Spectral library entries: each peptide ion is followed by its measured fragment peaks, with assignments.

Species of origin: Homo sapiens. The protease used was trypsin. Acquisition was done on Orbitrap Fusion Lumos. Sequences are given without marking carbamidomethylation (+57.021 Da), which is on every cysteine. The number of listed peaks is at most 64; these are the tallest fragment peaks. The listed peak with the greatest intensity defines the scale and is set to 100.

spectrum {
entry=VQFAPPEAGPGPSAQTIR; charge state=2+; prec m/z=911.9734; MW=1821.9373
169.133 | 1; 175.119 | 6 y1; 178.216 | 6; 193.904 | 1; 194.081 | 1;
195.112 | 3 int. PP; 199.108 | 1 int. PE-CO; 200.139 | 2 a2; 205.453 | 1; 211.107 | 8 b2-NH3;
219.114 | 1 int. FA; 227.102 | 4 int. PE; 228.134 | 44 b2; 254.151 | 2; 276.134 | 2 int. QF;
289.585 | 1; 298.139 | 3 int. PEA; 324.155 | 7 int. PPE; 325.188 | 2; 329.158 | 2;
341.175 | 1; 347.173 | 4 int. QFA; 352.010 | 1; 355.162 | 2 int. PEAG; 367.196 | 2;
375.203 | 24 b3; 389.251 | 1 y3; 395.193 | 7 int. APPE; 429.212 | 2 b4-NH3; 446.241 | 5 b4;
452.213 | 4 int. PPEAG; 463.757 | 3 y9++; 486.897 | 1; 517.312 | 2 y4; 543.295 | 1 b5;
588.347 | 1 y5; 640.834 | 14 y13++; 680.348 | 2; 689.360 | 100 y14++; 724.878 | 2 y15++;
772.434 | 7 y7; 812.438 | 2; 829.454 | 4 y8; 848.443 | 6; 876.476 | 2;
926.506 | 21 y9; 966.510 | 2; 983.527 | 32 y10; 1028.588 | 1; 1031.099 | 1;
1054.565 | 23 y11; 1090.516 | 2; 1165.598 | 1 y12-H2O; 1183.598 | 10 y12; 1203.603 | 2;
1221.603 | 2; 1242.466 | 2; 1280.658 | 34 y13; 1333.676 | 3; 1359.692 | 3 y14-H2O;
1360.698 | 6 y14-NH3; 1377.712 | 95 y14; 1448.749 | 11 y15; 1595.812 | 10 y16
}
Estimated confidence: 99%

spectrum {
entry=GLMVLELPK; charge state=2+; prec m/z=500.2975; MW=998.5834
101.071 | 14; 102.055 | 11 immonium E; 104.052 | 55 immonium M; 110.071 | 18; 112.821 | 8;
113.930 | 9; 117.967 | 8; 120.073 | 9; 120.080 | 85; 123.895 | 9;
129.102 | 33 y1-H2O; 130.086 | 10 y1-NH3; 136.075 | 22; 143.117 | 100 a2; 147.112 | 25 y1;
162.461 | 12; 171.113 | 38 b2; 175.118 | 13; 178.192 | 42; 183.148 | 14;
185.890 | 11; 197.128 | 11; 201.123 | 20; 203.121 | 35 int. MV-CO; 213.159 | 14 int. VL;
231.115 | 21 int. MV; 244.165 | 99 y2; 257.130 | 16; 275.101 | 28; 283.140 | 18;
302.152 | 24 b3; 342.200 | 14 int. VLE; 353.192 | 12; 357.250 | 22 y3; 370.624 | 13;
371.237 | 15; 383.162 | 15; 387.197 | 13; 388.184 | 34; 455.270 | 17;
473.244 | 31 int. MVLE; 486.289 | 23 y4; 599.375 | 86 y5; 698.443 | 53 y6; 829.479 | 46 y7
}
Estimated confidence: 99%

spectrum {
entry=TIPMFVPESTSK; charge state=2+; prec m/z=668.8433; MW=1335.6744
120.080 | 43 immonium F; 129.102 | 36 y1-H2O; 130.086 | 10 y1-NH3; 133.042 | 6; 136.075 | 18;
141.102 | 11; 143.117 | 6; 147.112 | 20 y1; 153.102 | 21; 155.081 | 7;
157.096 | 15; 159.092 | 17; 169.096 | 12; 169.133 | 12; 175.118 | 10;
180.101 | 6; 185.164 | 11; 187.144 | 50 a2; 197.127 | 17 b2-H2O; 201.105 | 39 int. PM-CO;
201.123 | 8; 205.100 | 12; 207.113 | 9; 213.087 | 6; 215.140 | 9 b2;
227.177 | 7; 229.100 | 41 int. PM; 233.094 | 7; 233.164 | 14; 244.166 | 9;
260.195 | 7; 261.159 | 8; 272.171 | 6; 280.166 | 6; 294.181 | 13 b3-H2O;
332.198 | 7; 376.169 | 28 int. PMF; 422.225 | 12 y4; 447.242 | 14; 475.237 | 11 int. PMFV;
502.282 | 12; 506.262 | 11; 561.780 | 22 y10++; 571.254 | 9; 573.314 | 14;
617.283 | 6; 648.320 | 100 y6; 651.308 | 6; 686.405 | 10; 706.392 | 7;
747.391 | 20 y7; 748.383 | 10; 756.375 | 8; 769.454 | 7; 833.439 | 6;
894.456 | 58 y8; 940.707 | 6; 1012.523 | 11; 1020.505 | 7; 1021.500 | 7;
1025.495 | 29 y9; 1122.545 | 27 y10; 1168.548 | 7; 1238.563 | 6
}
Estimated confidence: 99%